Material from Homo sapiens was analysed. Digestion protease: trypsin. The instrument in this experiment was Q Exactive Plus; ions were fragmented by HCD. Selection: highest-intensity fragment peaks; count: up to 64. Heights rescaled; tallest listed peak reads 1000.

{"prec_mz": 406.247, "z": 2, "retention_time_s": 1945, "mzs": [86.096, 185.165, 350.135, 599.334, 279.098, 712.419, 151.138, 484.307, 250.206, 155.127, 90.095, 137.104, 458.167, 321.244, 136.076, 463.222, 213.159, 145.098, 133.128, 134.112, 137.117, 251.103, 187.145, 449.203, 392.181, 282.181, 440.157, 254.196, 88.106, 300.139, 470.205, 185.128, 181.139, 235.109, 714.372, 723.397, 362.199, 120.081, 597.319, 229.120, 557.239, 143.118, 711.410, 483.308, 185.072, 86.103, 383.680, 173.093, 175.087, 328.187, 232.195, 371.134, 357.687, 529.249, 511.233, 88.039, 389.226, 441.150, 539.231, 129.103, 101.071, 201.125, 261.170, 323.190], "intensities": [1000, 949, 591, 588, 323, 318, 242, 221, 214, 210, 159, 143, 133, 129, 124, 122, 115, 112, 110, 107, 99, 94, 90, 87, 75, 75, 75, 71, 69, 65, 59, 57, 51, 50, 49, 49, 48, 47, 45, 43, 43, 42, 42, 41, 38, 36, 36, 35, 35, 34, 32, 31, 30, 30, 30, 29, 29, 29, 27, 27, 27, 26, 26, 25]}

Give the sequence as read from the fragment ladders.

The 2+ precursor at m/z 406.247 corresponds to a neutral mass of 810.479 Da.

y-ion series, C-terminus onward, starting at 19.018 (water plus a proton):
y1 151.138: +132.120 = K(+4.03)
y2 250.206: +99.068 = V
y3 321.244: +71.038 = A
y4 484.307: +163.063 = Y
y5 599.334: +115.027 = D
y6 712.419: +113.085 = L/I
How far from the last y ion to MH+? 99.07 = V

b-ion ladder, read starting at the N-terminus, from a single proton (1.007):
b2 213.159: +212.152 = a gap consistent with L/I + V
b3 328.187: +115.028 = D

Sequence matched: VIDYAVK[Label:2H(4)] (theoretical mass 810.479 Da). The ladders do not distinguish L from I.

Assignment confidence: confident, 99%
Identified fragments: 86.10 imm L/I, 185.17 a2, 350.14 int DYA, 599.33 y5, 279.10 int DY, 712.42 y6, 151.14 y1, 484.31 y4, 250.21 y2, 321.24 y3, 136.08 imm Y, 463.22 int IDYA, 213.16 b2, 133.13 y1-H2O, 134.11 y1-NH3, 251.10 int DY-CO, 449.20 int DYAV, 392.18 int IDY, 235.11 int YA, 229.12 int ID, 328.19 b3, 232.20 y2-H2O, 88.04 imm D, 201.13 int ID-CO